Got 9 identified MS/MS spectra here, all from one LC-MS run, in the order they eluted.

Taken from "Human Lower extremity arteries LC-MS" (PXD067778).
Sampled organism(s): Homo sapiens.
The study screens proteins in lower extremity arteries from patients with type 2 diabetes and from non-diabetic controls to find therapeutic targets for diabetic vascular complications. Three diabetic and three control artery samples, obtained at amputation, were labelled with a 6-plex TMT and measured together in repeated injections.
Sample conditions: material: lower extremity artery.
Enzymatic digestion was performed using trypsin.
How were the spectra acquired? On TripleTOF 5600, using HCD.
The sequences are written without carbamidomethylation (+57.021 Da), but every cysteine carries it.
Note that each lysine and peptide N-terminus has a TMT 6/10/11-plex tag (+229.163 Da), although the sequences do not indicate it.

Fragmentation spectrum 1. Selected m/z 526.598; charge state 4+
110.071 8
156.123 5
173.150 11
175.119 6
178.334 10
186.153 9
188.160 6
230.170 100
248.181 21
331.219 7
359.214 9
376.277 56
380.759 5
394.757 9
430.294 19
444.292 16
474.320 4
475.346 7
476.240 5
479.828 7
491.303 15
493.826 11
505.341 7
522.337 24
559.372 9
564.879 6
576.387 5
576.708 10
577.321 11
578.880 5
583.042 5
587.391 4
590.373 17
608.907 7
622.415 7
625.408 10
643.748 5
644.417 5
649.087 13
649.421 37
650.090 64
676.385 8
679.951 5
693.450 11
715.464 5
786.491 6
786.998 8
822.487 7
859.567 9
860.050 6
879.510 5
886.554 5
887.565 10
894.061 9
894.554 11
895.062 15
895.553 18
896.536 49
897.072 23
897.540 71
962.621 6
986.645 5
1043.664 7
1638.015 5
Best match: SKGGVVGIKVDK
Confidence in the match: confident, 99%
Chemical formula: C84[13C]16H175N19[15N]4O24
Monoisotopic mass: 2102.3599 Da
Share of listed intensity explained: 34%
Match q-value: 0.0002
Labelled peaks:
  230.17 whole tag
  376.28 y1
  394.76 b4(2+)
  444.29 b5(2+)
  474.32 y4(2+)
  491.30 y2
  493.83 b6(2+)
  505.34 b9(3+)
  522.34 b7(2+)
  559.37 y6(2+)
  576.71 b11(3+)
  578.88 b8(2+)
  590.37 y3
  608.91 y7(2+)
  715.46 y10(2+)
  986.65 b6
  1043.66 b7

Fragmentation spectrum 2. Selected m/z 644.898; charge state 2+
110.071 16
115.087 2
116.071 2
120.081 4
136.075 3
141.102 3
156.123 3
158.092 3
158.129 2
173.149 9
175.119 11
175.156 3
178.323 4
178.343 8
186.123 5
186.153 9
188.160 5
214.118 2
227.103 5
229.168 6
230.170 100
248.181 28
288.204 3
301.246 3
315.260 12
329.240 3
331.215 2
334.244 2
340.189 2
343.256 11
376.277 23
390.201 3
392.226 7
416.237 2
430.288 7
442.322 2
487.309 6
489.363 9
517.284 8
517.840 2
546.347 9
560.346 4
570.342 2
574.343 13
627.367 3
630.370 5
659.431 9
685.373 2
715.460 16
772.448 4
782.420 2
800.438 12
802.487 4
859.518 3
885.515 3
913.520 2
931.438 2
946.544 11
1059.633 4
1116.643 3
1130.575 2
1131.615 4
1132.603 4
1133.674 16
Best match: ISGSPEIK
Confidence in the match: confident, 99%
Chemical formula: C52[13C]8H103N11[15N]2O17
Monoisotopic mass: 1287.7804 Da
Share of listed intensity explained: 52%
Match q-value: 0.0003
Labelled peaks:
  230.17 whole tag
  315.26 a1
  340.19 int PEI
  343.26 b1
  376.28 y1
  430.29 b2
  487.31 b3
  489.36 y2
  546.35 a4
  574.34 b4
  715.46 y4
  772.45 a6
  782.42 b6-H2O
  800.44 b6
  802.49 y5
  859.52 y6
  913.52 b7
  946.54 y7

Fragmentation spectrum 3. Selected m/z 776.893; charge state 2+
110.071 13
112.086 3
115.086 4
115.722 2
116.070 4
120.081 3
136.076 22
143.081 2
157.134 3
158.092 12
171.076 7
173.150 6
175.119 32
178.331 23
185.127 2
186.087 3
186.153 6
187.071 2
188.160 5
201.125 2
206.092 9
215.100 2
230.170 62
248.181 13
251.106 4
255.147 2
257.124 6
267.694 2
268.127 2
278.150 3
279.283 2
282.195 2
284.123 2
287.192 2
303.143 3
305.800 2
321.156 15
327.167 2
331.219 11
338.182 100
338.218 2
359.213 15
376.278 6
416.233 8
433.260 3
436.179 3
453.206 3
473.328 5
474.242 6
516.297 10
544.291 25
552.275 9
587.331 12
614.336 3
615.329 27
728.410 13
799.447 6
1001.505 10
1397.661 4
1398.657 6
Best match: EGQALASDVDYR
Confidence in the match: confident, 99%
Chemical formula: C63[13C]4H106N17[15N]O24
Monoisotopic mass: 1551.7732 Da
Share of listed intensity explained: 72%
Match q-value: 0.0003
Labelled peaks:
  112.09 R-NH3 immonium
  136.08 Y immonium
  157.13 int AL-CO
  158.09 y1-NH3
  175.12 y1
  185.13 int AL
  186.09 int GQ
  215.10 int DV
  230.17 whole tag
  257.12 int GQA
  321.16 y2-NH3
  331.22 a1
  338.18 y2
  359.21 b1
  416.23 b2
  436.18 y3-NH3
  453.21 y3
  516.30 a3
  544.29 b3
  552.28 y4
  587.33 a4
  615.33 b4
  728.41 b5
  799.45 b6
  1001.51 b8

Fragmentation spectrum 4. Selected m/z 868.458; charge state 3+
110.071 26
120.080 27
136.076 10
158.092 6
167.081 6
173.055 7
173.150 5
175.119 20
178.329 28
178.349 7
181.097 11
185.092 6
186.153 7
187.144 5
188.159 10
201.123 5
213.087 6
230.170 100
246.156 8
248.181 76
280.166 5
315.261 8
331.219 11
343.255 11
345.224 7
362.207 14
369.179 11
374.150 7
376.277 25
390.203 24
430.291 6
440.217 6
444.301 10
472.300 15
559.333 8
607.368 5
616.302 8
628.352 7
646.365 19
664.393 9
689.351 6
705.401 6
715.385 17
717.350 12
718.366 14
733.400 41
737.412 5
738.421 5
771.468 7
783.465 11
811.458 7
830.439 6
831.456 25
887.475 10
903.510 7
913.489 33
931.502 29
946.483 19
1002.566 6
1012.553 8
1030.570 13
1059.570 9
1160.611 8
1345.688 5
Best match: IESSSPTVVEGQTLDLNCVVAR
Confidence in the match: confident, 99%
Chemical formula: C107[13C]4H188N29[15N]O39S
Monoisotopic mass: 2602.3475 Da
Share of listed intensity explained: 53%
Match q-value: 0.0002
Labelled peaks:
  158.09 y1-NH3
  175.12 y1
  230.17 whole tag
  246.16 y2
  315.26 a1
  343.26 b1
  345.22 y3
  374.15 int NCV
  444.30 y4
  472.30 b2
  559.33 b3
  628.35 b4-H2O
  646.37 b4
  705.40 a5
  715.39 b5-H2O
  718.37 y6
  733.40 b5
  830.44 b6
  831.46 y7
  887.48 y16(2+)
  903.51 a7
  913.49 b7-H2O
  931.50 b7
  946.48 y8
  1002.57 a8
  1012.55 b8-H2O
  1030.57 b8
  1059.57 y9
  1160.61 y10
  1345.69 y12

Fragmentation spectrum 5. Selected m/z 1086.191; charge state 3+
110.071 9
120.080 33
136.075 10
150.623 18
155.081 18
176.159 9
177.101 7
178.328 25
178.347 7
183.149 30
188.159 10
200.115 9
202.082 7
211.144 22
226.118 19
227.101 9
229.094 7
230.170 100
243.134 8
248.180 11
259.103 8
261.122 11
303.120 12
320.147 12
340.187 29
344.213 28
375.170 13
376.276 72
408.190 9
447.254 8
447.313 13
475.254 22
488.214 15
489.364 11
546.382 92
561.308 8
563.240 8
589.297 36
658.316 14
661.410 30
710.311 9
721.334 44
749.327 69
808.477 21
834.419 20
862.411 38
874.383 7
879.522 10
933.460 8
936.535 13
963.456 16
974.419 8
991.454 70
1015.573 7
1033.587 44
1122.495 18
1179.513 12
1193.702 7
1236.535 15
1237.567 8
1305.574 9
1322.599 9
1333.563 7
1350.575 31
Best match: NMNCIEMGGNPLENSGFEPGAFDGLK
Confidence in the match: confident, 99%
Chemical formula: C134[13C]8H220N34[15N]2O45S3
Monoisotopic mass: 3255.5405 Da
Share of listed intensity explained: 80%
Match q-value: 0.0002
Labelled peaks:
  120.08 F immonium
  155.08 int PG
  183.15 int PL-CO
  202.08 int NS
  211.14 int PL
  226.12 int PGA
  227.10 int EP
  229.09 int GGN
  230.17 whole tag
  243.13 int IE
  259.10 int NSG
  340.19 int PLE
  344.21 b1
  376.28 y1
  447.25 a2
  475.25 b2
  488.21 int PGAFD
  489.36 y2
  546.38 y3
  561.31 a3
  589.30 b3
  661.41 y4
  721.33 a4
  749.33 b4
  808.48 y5
  834.42 a5
  862.41 b5
  879.52 y6
  936.54 y7
  963.46 a6
  974.42 b6-NH3
  991.45 b6
  1015.57 y8-H2O
  1033.59 y8
  1122.50 b7
  1179.51 b8
  1236.54 b9
  1333.56 b10-NH3
  1350.58 b10

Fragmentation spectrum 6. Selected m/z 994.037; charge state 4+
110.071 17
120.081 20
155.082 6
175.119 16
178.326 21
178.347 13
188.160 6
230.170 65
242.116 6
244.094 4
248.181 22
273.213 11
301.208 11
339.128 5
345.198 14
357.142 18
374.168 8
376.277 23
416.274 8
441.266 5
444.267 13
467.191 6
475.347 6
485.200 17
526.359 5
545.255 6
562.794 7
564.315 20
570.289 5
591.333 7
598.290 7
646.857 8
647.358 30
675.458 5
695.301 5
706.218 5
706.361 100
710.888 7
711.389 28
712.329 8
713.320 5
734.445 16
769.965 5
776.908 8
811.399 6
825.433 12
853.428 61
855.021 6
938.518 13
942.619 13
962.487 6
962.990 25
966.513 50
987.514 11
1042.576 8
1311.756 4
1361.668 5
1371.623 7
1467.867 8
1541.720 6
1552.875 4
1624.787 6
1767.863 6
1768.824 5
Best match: DVFDFIPGSDQLNVISCQGLAPSQGRPGLSLVK
Confidence in the match: fairly confident, 90%
Chemical formula: C171[13C]8H288N44[15N]2O53S
Monoisotopic mass: 3972.1185 Da
Share of listed intensity explained: 55%
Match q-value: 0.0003
Labelled peaks:
  120.08 F immonium
  155.08 int PG
  230.17 whole tag
  244.09 int DQ
  345.20 b1
  357.14 int PGSD
  376.28 y1
  416.27 a2
  444.27 b2
  475.35 y2
  485.20 int PGSDQ
  591.33 b3
  675.46 y4
  706.36 b4
  734.45 y12(2+)
  769.97 y13(2+)
  825.43 a5
  853.43 b5
  855.02 y15(2+)
  938.52 a6
  942.62 y7
  966.51 b6
  1042.58 y18(2+)

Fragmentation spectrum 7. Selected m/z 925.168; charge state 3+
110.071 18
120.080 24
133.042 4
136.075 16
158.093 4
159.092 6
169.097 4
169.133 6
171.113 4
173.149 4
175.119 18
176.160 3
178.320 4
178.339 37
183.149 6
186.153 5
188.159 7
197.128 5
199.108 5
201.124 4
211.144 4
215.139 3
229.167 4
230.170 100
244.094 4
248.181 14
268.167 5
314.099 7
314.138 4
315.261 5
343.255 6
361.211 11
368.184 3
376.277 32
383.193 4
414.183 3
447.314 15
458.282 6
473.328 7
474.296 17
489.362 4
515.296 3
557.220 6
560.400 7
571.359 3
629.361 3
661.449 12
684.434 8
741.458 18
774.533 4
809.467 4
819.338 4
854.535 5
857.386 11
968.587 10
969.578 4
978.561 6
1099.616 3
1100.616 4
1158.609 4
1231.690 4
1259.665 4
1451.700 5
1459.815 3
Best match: MLPIGLNMCAPTDQDLITLAK
Confidence in the match: fairly confident, 90%
Chemical formula: C116[13C]8H211N27[15N]2O35S3
Monoisotopic mass: 2772.4994 Da
Share of listed intensity explained: 47%
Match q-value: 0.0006
Labelled peaks:
  133.04 C(cam) immonium
  230.17 whole tag
  268.17 int PIG
  314.14 int PTD
  361.21 b1
  376.28 y1
  447.31 y2
  474.30 b2
  557.22 int PTDQD
  560.40 y3
  661.45 y4
  684.43 b4
  741.46 b5
  774.53 y5
  854.54 b6
  968.59 b7
  1099.62 b8
  1100.62 b8 iso1
  1259.67 b9

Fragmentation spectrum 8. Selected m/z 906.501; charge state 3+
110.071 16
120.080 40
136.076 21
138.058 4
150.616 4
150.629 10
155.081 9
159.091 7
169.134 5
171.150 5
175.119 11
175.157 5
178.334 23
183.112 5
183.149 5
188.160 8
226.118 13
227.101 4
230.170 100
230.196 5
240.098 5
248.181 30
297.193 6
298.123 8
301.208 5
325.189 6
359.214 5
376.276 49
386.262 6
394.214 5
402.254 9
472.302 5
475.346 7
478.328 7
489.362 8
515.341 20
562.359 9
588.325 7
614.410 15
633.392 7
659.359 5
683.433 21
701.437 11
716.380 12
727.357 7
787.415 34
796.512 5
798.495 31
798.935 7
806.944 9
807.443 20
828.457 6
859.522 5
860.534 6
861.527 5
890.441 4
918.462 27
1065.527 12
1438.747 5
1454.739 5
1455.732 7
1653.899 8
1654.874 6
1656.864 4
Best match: GTEAAGAMFLEAIPMSIPPEVK
Confidence in the match: fairly confident, 90%
Chemical formula: C117[13C]8H203N25[15N]2O35S2
Monoisotopic mass: 2716.4585 Da
Share of listed intensity explained: 45%
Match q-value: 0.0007
Labelled peaks:
  120.08 F immonium
  230.17 whole tag
  376.28 y1
  475.35 y2
  588.33 b4
  659.36 b5
  683.43 y4-H2O
  701.44 y4
  716.38 b6
  787.42 b7
  798.50 y5
  918.46 b8
  1065.53 b9

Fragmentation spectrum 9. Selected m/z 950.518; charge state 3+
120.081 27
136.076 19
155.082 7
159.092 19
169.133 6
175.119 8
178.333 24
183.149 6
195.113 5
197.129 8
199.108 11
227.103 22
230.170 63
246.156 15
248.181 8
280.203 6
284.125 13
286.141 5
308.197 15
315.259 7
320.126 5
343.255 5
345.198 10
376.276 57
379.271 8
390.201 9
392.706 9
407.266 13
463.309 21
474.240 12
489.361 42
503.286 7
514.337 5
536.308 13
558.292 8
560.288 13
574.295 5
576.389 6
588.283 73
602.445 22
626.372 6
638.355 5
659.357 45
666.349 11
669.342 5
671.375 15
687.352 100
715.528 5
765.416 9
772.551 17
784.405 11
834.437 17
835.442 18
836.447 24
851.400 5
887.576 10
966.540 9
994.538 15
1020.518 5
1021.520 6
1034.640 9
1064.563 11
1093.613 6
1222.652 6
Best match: DENVPPIVEFGPEYFDGLIIK
Confidence in the match: confident, 99%
Chemical formula: C129[13C]8H207N25[15N]2O38
Monoisotopic mass: 2848.5304 Da
Share of listed intensity explained: 69%
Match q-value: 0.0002
Labelled peaks:
  120.08 F immonium
  136.08 Y immonium
  155.08 int GP
  169.13 int VP-CO
  195.11 int PP
  197.13 int VP
  199.11 int PE-CO
  227.10 int PE
  230.17 whole tag
  284.13 int GPE
  286.14 int DGL
  308.20 int PPI
  320.13 int FDG
  345.20 b1
  376.28 y1
  407.27 int VPPI
  474.24 b2
  489.36 y2
  536.31 int PPIVE
  560.29 a3
  588.28 b3
  602.45 y3
  659.36 a4
  669.34 b4-H2O
  687.35 b4
  715.53 y4
  772.55 y5
  784.41 b5
  887.58 y6
  966.54 a7
  994.54 b7
  1034.64 y7
  1093.61 b8
  1222.65 b9